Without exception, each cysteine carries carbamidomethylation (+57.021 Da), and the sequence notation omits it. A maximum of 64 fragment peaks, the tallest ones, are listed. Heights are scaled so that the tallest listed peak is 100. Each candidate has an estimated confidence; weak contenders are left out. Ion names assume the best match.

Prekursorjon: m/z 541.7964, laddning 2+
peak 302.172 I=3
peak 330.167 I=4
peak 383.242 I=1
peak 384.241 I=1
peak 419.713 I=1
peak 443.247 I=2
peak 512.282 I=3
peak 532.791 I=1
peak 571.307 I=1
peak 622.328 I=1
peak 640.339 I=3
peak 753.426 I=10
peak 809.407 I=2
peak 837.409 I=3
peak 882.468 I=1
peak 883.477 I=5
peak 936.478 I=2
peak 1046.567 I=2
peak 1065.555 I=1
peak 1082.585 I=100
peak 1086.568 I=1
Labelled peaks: 383.242: y3 +HVK, 512.282: y4 +E, 640.339: y5 +Q, 753.426: y6 +I, 882.468: y7 +E, 330.167: b2 +K(+72.02)E, 443.247: b3 +I, 571.307: b4 +Q, 837.409: b6 +EH, 936.478: b7 +V, 622.328: y5-H2O, 302.172: a2, 532.791: precursor-H2O^2, 1082.585: precursor
Possible identities:
1. K(+72.02)EIQEHVK, 75%
2. another sequence or form, 25%

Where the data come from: The specimen is from Mus musculus. Sample details: material: kidney. Proteins were subjected to digestion with trypsin. The measurements were made on timsTOF Pro. Fragments with a clear isotope pattern were recalculated as singly charged ions.